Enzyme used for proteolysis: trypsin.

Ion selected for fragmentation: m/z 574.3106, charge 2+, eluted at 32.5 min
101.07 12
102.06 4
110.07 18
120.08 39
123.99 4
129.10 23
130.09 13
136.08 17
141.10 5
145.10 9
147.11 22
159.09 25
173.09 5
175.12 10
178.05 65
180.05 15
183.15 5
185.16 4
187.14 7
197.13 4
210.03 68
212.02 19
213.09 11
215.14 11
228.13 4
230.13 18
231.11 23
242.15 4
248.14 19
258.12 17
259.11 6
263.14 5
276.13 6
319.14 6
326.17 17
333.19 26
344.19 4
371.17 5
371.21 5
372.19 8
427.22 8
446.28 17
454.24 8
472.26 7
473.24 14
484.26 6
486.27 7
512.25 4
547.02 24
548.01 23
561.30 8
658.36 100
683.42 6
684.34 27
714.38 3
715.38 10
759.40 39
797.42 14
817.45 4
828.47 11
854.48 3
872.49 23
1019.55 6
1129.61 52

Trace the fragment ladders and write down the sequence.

Neutral precursor mass: 1146.607 Da, from m/z 574.3106 at charge 2+.

From the C-terminus, the y series, with water plus one proton (19.018) as its origin:
y1 147.11: +128.09 = K
y2 333.19: +186.08 = W
y3 446.28: +113.09 = L/I
y4 561.30: +115.02 = D
y5 658.36: +97.06 = P
y6 759.40: +101.04 = T
y7 872.49: +113.09 = L/I
y8 1019.55: +147.06 = F
The gap from the last y ion to the whole peptide (MH+) is 128.06, which corresponds to Q

For the matched peptide, QFLTPDLWK, the calculated mass is 1146.607 Da. These steps cannot tell L from I.

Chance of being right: 99%
Peak identities: 101.07 [a(1)] | 120.08 [imm. F] | 129.10 [y(1)-H2O] | 130.09 [y(1)-NH3] | 147.11 [y(1)] | 159.09 [imm. W] | 187.14 [int(LT-CO)] | 197.13 [int(LT-H2O)] | 213.09 [int(PD)] | 215.14 [int(LT)] | 248.14 [a(2)] | 258.12 [b(2)-H2O] | 259.11 [b(2)-NH3] | 276.13 [b(2)] | 326.17 [int(PDL)] | 333.19 [y(2)] | 371.21 [b(3)-H2O] | 372.19 [b(3)-NH3] | 446.28 [y(3)] | 472.26 [b(4)-H2O] | 473.24 [b(4)-NH3] | 512.25 [int(PDLW)] | 561.30 [y(4)] | 658.36 [y(5)] | 684.34 [b(6)-H2O] | 759.40 [y(6)] | 797.42 [b(7)-H2O] | 854.48 [y(7)-H2O] | 872.49 [y(7)] | 1019.55 [y(8)]